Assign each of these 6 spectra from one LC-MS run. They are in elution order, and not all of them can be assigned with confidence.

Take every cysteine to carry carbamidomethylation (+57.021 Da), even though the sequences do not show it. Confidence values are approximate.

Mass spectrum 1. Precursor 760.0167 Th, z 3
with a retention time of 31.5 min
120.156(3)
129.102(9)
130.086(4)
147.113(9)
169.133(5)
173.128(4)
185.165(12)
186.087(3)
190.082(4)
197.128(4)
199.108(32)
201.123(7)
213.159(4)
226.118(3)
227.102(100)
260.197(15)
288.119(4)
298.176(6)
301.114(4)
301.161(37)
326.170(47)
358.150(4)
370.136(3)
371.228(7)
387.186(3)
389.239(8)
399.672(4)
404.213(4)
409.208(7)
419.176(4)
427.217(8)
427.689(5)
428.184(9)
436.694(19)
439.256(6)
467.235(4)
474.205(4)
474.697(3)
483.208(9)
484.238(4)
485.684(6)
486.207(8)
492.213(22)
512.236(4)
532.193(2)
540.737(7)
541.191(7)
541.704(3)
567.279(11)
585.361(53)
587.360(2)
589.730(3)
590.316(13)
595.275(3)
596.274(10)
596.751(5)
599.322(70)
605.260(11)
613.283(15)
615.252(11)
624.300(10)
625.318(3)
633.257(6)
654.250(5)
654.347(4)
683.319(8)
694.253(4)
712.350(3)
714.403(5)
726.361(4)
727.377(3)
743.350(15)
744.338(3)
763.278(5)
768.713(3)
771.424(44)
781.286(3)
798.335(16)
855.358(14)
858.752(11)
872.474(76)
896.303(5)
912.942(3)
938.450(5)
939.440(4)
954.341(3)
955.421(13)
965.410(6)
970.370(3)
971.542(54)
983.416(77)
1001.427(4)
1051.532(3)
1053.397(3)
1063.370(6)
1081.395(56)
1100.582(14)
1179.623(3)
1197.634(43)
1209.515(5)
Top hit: GSRPS[+79.9663]ESN[+0.9840]GQPEVTGEPVELK - 90%
Fragment annotation: 147.113 = y1, 260.197 = y2, 389.239 = y3, 585.361 = y5, 714.403 = y6, 771.424 = y7, 872.474 = y8, 971.542 = y9, 1100.582 = y10, 1197.634 = y11, 599.322 = y11++, 301.161 = b3, 694.253 = b6, 781.286 = b7, 1081.395 = b10, 589.730 = b11++, 654.250 = b12++, 129.102 = y1-H2O, 130.086 = y1-NH3, 371.228 = y3-H2O, 1179.623 = y11-H2O, 590.316 = y11-H2O++, 654.347 = y12-H2O++, 467.235 = b5-H3PO4, 596.274 = b6-H3PO4, 763.278 = b7-H2O, 798.335 = b8-H3PO4, 399.672 = b8-H3PO4++, 855.358 = b9-H3PO4, 428.184 = b9-H3PO4++, 983.416 = b10-H3PO4, 492.213 = b10-H3PO4++, 532.193 = b10-H2O++, 540.737 = b11-H3PO4++, 1209.515 = b12-H3PO4, 605.260 = b12-H3PO4++, 1053.397 = a10, 169.133 = int PV-CO, 173.128 = int VT-CO, 186.087 = int GQ, 197.128 = int PV, 199.108 = int PE-CO, 201.123 = int VT, 226.118 = int QP, 227.102 = int PE, 288.119 = int TGE, 301.114 = int N[+0.9840]GQ, 326.170 = int PEV, 387.186 = int EVTG, 427.217 = int PEVT, 439.256 = int PVEL, 484.238 = int PEVTG, 613.283 = int PEVTGE

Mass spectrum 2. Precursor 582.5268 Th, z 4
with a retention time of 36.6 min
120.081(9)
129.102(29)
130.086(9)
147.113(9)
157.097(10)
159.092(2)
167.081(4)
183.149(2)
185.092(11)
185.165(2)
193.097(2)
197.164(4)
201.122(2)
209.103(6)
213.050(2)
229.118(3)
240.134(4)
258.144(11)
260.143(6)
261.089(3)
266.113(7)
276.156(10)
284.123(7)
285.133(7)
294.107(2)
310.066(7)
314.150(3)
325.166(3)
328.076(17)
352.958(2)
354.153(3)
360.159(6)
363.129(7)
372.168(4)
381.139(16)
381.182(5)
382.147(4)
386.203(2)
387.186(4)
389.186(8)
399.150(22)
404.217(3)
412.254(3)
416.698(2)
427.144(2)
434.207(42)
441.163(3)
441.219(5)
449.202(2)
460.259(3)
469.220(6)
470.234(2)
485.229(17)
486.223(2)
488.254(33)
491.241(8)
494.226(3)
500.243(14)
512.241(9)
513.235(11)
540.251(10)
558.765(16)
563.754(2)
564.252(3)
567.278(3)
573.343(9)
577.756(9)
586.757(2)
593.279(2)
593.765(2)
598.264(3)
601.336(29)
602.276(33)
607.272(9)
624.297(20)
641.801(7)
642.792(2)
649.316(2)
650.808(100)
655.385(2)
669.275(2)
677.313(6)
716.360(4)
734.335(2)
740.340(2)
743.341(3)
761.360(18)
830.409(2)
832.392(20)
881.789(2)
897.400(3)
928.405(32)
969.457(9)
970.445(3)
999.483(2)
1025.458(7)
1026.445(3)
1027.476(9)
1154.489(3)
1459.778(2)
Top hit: AVEASCTRTRELQSM[+15.9949]ADQEK picked at isotope +1 - 15%; MHCKVSLLDDTVYECVVEK picked at isotope +2 - 10%
Fragment annotation (top candidate): 147.113 = y1, 276.156 = y2, 404.217 = y3, 129.102 = y1-H2O, 130.086 = y1-NH3, 258.144 = y2-H2O, 386.203 = y3-H2O, 387.186 = y3-NH3, 360.159 = y6-H2O++, 969.457 = y16-H2O++

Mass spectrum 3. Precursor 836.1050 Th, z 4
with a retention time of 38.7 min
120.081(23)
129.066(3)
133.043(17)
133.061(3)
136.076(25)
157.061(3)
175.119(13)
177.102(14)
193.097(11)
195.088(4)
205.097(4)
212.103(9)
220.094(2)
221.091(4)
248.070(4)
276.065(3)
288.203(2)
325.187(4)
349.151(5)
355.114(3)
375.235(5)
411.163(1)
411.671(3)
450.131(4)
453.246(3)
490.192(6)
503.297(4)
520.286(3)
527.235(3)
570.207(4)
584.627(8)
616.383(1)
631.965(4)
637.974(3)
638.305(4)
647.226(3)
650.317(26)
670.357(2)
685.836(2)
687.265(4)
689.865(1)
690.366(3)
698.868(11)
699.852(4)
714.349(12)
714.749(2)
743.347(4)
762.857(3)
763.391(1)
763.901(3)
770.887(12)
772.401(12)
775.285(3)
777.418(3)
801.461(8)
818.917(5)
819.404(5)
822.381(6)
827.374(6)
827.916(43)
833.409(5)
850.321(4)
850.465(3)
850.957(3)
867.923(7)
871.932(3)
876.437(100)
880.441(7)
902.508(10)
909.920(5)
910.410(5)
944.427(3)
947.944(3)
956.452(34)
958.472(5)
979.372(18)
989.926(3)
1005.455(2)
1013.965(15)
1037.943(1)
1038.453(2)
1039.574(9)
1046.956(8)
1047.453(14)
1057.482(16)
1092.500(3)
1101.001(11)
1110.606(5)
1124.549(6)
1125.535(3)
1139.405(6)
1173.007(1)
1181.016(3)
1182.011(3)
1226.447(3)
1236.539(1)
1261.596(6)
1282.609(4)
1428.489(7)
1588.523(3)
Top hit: GFQGHCYECSSDCPNLQPYFSRCNSIR picked at isotope +2 - 99%
Fragment annotation: 175.119 = y1, 288.203 = y2, 375.235 = y3, 650.317 = y10++, 714.349 = y11++, 770.887 = y12++, 827.916 = y13++, 876.437 = y14++, 584.627 = y14+++, 956.452 = y15++, 637.974 = y15+++, 1013.965 = y16++, 1057.482 = y17++, 1101.001 = y18++, 1181.016 = y19++, 205.097 = b2, 527.235 = b5, 687.265 = b6, 850.321 = b7, 979.372 = b8, 490.192 = b8++, 1139.405 = b9, 570.207 = b9++, 1226.447 = b10, 1428.489 = b12, 714.749 = b12++, 1588.523 = b13, 1282.609 = y10-NH3, 818.917 = y13-H2O++, 819.404 = y13-NH3++, 867.923 = y14-NH3++, 947.944 = y15-NH3++, 1005.455 = y16-NH3++, 1092.500 = y18-NH3++, 1236.539 = y20-H2O++, 177.102 = a2, 195.088 = int GH, 212.103 = int PN, 248.070 = int CS, 276.065 = int DC, 325.187 = int PNL, 450.131 = int CSSD, 453.246 = int PNLQ, 120.081 = immonium F, 133.043 = immonium C(cam), 136.076 = immonium Y, 638.305 = y15+++ M+1

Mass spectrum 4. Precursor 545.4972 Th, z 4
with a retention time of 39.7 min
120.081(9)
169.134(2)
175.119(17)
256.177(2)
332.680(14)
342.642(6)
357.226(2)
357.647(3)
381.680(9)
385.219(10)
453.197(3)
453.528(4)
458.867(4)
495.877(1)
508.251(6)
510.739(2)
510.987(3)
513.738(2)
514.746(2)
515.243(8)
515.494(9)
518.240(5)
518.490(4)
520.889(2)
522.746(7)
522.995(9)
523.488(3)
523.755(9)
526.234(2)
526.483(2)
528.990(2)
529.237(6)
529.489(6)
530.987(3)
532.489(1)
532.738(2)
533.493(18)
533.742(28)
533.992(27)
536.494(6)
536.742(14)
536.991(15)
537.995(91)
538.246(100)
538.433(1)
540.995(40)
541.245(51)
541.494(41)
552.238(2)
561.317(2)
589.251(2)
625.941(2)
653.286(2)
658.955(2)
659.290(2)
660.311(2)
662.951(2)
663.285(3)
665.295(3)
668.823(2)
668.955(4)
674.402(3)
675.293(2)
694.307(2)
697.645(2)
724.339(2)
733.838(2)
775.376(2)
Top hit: RVEFSGECLNLGDRGFER + a calcium ion in place of two protons (+37.947 Da) (site open) - 40%
Fragment annotation: 175.119 = y1, 508.251 = y4, 332.680 = y5++, 668.823 = y11++, 520.889 = y13+++, 256.177 = b2, 385.219 = b3, 625.941 = b16+++, 668.955 = b17+++, 381.680 = y6-NH3++, 523.755 = y9-NH3++, 660.311 = y11-NH3++, 120.081 = b2-NH3++, 663.285 = b11-H2O++, 357.226 = a3, 540.995 = precursor-H2O++++, 541.245 = precursor-NH3++++, 541.494 = precursor-NH3++++ M+1

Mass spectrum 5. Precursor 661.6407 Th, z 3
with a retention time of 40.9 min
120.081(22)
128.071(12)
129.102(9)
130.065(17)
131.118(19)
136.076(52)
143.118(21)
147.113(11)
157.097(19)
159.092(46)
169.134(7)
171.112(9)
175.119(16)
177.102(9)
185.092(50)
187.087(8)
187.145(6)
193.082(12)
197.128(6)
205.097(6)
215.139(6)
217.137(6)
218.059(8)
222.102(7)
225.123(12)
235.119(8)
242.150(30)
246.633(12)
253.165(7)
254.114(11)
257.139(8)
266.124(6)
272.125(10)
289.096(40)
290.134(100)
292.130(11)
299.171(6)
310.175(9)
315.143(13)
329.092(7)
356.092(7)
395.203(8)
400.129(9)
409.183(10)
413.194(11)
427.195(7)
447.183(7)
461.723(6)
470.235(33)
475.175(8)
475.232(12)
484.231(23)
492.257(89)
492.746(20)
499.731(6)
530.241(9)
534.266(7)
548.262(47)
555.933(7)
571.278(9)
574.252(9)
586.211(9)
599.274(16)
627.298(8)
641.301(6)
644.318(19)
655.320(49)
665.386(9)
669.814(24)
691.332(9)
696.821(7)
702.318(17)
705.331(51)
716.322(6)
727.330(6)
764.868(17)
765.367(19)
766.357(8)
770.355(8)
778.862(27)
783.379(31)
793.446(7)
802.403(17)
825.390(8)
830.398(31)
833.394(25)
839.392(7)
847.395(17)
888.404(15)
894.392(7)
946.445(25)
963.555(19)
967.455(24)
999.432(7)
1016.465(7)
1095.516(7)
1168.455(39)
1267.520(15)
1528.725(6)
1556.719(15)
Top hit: IRDMQWHQWGAFHPSS - 75%
Fragment annotation: 193.082 = y2, 290.134 = y3, 427.195 = y4, 702.318 = y7, 888.404 = y8, 1016.465 = y9, 644.318 = b5, 830.398 = b6, 967.455 = b7, 484.231 = b7++, 1095.516 = b8, 548.262 = b8++, 641.301 = b9++, 669.814 = b10++, 705.331 = b11++, 1556.719 = b12, 778.862 = b12++, 847.395 = b13++, 272.125 = y3-H2O, 409.183 = y4-H2O, 205.097 = y4-H2O++, 999.432 = y9-NH3, 499.731 = y9-H2O++, 253.165 = b2-NH3, 627.298 = b5-NH3, 475.232 = b7-H2O++, 696.821 = b11-NH3++, 770.355 = b12-NH3++, 802.403 = a6, 1528.725 = a12, 315.143 = int WGA, 413.194 = int GAFH, 120.081 = immonium F, 159.092 = immonium W

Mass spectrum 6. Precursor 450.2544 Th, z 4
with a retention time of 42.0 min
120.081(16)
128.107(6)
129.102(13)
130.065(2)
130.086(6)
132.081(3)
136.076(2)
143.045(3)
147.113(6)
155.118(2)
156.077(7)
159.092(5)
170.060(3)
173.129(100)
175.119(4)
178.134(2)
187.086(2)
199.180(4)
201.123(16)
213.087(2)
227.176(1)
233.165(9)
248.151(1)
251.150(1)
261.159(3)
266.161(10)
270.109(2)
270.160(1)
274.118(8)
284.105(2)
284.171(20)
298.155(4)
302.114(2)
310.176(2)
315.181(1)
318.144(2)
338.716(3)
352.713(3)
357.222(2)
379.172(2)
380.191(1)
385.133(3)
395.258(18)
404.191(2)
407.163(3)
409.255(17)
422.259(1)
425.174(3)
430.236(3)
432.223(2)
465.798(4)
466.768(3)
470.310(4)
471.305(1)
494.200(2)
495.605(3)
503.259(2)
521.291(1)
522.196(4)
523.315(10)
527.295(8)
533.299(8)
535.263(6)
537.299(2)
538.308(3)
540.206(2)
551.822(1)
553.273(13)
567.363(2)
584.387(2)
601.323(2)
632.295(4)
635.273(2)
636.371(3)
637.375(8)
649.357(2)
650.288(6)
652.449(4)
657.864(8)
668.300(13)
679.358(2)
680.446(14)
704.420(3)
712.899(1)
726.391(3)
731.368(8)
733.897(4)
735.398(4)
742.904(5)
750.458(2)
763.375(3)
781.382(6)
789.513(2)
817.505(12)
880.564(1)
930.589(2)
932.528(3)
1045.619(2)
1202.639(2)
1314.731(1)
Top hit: SLLSLRPLHIDGPDHK - 99%
Fragment annotation: 147.113 = y1, 284.171 = y2, 553.273 = y5, 668.300 = y6, 781.382 = y7, 742.904 = y13++, 495.605 = y13+++, 533.299 = y14+++, 201.123 = b2, 880.564 = b8, 129.102 = y1-H2O, 130.086 = y1-NH3, 266.161 = y2-H2O, 535.263 = y5-H2O, 650.288 = y6-H2O, 763.375 = y7-H2O, 733.897 = y13-H2O++, 750.458 = b7-NH3, 173.129 = a2, 270.109 = int DGP, 357.222 = int SLR, 385.133 = int DGPD, 470.310 = int LSLR

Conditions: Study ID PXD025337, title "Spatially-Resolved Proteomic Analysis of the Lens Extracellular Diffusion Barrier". The biological source of the sample is Bos taurus. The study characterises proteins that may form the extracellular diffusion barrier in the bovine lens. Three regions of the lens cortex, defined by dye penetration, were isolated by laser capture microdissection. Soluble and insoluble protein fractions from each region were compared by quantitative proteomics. Laser capture microdissection of three cortical regions; soluble and insoluble fractions prepared; reduction, alkylation, Lys-C/trypsin digestion; LC-MS/MS on Q Exactive Plus. Recorded for this sample: material: lens cortex (laser capture microdissected). Enzymatic digestion was performed using trypsin. Fragmentation: HCD; instrument: Q Exactive Plus.